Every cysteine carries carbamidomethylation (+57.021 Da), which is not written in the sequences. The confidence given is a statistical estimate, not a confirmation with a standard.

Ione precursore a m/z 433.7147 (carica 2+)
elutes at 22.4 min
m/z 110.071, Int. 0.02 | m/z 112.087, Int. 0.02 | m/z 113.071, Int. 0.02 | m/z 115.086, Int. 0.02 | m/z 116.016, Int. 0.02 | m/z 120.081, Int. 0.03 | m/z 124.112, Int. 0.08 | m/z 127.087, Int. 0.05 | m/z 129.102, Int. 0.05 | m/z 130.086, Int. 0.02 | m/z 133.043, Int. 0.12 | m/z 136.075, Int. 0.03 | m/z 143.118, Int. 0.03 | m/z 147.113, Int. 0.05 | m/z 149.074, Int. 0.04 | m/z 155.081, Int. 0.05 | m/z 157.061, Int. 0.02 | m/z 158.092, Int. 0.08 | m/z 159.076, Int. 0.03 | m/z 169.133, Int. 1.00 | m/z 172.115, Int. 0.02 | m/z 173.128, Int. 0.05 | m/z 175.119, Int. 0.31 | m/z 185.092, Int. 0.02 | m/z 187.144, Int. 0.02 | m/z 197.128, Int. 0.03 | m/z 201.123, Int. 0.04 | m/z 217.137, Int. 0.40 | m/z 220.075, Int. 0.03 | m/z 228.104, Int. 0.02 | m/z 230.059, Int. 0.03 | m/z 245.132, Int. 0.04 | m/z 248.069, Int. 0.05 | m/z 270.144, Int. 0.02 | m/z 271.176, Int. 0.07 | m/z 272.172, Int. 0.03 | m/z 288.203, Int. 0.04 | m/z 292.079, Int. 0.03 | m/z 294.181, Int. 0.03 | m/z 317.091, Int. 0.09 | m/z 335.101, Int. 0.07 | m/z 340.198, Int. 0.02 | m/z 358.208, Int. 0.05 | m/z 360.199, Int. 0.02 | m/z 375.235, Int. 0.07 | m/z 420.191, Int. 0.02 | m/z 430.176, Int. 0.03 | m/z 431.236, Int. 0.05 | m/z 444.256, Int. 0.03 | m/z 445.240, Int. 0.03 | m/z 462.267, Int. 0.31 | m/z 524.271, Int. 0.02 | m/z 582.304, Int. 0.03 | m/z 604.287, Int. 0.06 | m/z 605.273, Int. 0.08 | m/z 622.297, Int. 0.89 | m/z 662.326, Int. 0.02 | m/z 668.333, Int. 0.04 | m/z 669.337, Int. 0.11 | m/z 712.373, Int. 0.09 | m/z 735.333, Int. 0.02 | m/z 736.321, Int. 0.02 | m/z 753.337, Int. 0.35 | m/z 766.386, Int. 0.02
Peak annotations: 175.119 [y1 +R] | 288.203 [y2 +L] | 375.235 [y3 +S] | 462.267 [y4 +S] | 622.297 [y5 +C] | 753.337 [y6 +M] | 245.132 [b2 +LM] | 158.092 [y1-NH3] | 271.176 [y2-NH3] | 358.208 [y3-NH3] | 444.256 [y4-H2O] | 445.240 [y4-NH3] | 604.287 [y5-H2O] | 605.273 [y5-NH3] | 735.333 [y6-H2O] | 217.137 [a2] | 173.128 [int(SL-CO)] | 201.123 [int(SL)] | 220.075 [int(CS-CO)] | 230.059 [int(CS-H2O)] | 248.069 [int(CS)] | 292.079 [int(MC)] | 317.091 [int(CSS-H2O)] | 335.101 [int(CSS)] | 112.087 [immonium R-NH3] | 133.043 [immonium C(cam)]
Ranking:
1. LMCSSLR, high, 99%
Mods: only the fixed ones
Precursor error: -0.2 ppm
Share of listed intensity explained: 60%
Cleavages seen: 6 of 6
Organism: Mus musculus

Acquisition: Origin (species): Mus musculus. The sample: material: liver extracellular matrix scaffold; genotype: wild type (Mfap2+/+ littermate); treatment: carbon tetrachloride (CCl4) injection; time: 8 weeks of CCl4; extract: decellularized insoluble matrix, in-solution digest. Cleavage enzyme: trypsin. Which instrument and fragmentation? LTQ Orbitrap Elite and HCD.